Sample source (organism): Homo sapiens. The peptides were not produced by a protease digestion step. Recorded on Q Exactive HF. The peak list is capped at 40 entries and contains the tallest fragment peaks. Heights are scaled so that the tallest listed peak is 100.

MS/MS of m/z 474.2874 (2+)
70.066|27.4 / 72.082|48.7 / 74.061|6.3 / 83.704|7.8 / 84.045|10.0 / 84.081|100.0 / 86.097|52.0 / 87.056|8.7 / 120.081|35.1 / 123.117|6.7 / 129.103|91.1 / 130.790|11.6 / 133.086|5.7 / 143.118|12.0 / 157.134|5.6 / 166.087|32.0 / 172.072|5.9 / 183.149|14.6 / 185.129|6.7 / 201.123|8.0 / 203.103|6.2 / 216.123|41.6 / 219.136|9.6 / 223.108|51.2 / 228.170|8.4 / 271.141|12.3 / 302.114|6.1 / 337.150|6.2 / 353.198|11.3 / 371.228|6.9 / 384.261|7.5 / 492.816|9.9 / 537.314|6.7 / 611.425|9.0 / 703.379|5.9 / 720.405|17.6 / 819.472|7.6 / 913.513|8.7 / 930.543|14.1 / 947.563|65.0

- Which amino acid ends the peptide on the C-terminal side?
  That is phenylalanine (F).

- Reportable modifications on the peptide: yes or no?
  No modifications to list.

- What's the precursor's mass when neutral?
  Taking the proton mass 1.00728 off the m/z and then multiplying by 2 gives 946.560 Da.

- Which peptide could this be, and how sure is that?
  KVKVGVNGF
Probability: 0.99

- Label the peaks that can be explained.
  166.087 -> y1; 223.108 -> y2; 337.150 -> y3; 720.405 -> y7; 819.472 -> y8; 228.170 -> b2; 611.425 -> b6; 703.379 -> y7-NH3; 947.563 -> prec; 271.141 -> int(GVN); 384.261 -> int(VKVG); 72.082 -> immonium V; 84.081 -> immonium K-NH3; 87.056 -> immonium N; 120.081 -> immonium F

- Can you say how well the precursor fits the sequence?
  Referenced to the computed m/z of 474.2873, the error is +0.3 ppm.

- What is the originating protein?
  Glyceraldehyde-3-phosphate dehydrogenase (GAPDH, P04406), residues 3 to 11.

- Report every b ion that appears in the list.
  b2 and b6.